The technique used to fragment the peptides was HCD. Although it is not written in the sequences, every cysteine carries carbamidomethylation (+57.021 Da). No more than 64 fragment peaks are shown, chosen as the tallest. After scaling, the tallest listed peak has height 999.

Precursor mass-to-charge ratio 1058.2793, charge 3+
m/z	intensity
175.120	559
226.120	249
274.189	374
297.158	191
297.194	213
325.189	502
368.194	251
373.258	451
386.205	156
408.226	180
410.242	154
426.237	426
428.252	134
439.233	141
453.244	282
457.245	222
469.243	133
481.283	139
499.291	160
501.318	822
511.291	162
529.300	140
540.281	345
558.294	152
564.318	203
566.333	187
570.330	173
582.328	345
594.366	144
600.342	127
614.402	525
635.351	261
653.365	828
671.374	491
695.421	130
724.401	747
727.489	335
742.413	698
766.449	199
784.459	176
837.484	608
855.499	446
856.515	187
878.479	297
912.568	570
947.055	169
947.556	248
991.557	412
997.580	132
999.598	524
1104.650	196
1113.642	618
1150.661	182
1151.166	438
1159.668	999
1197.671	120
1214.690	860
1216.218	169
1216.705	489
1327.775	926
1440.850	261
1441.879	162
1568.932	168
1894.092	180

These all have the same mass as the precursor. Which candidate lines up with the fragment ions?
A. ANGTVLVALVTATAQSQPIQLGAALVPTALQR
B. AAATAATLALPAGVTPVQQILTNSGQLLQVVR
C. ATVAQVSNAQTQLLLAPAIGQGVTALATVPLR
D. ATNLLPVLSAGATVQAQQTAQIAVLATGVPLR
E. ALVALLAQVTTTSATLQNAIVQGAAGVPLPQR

Choose B, AAATAATLALPAGVTPVQQILTNSGQLLQVVR.

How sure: secure
Assignments:
175.120: y1
226.120: internal PAG
274.189: y2
297.158: b4-18
325.189: internal PVQ
368.194: b5-18
373.258: y3
386.205: b5
426.237: internal TPVQ
439.233: b6-18
457.245: b6
501.318: y4
540.281: b7-18
558.294: b7
566.333: internal PVQQI
614.402: y5
653.365: b8-18
671.374: b8
724.401: b9-18
727.489: y6
742.413: b9
837.484: b10-18
855.499: b10
912.568: y8
947.055: y17^2
947.556: y17^2 iso1
997.580: y18^2
999.598: y9
1113.642: y10
1150.661: y22-18^2
1151.166: y22-17^2
1159.668: y22^2
1197.671: y11-17
1214.690: y11
1216.218: y23^2
1327.775: y12
1440.850: y13
1568.932: y14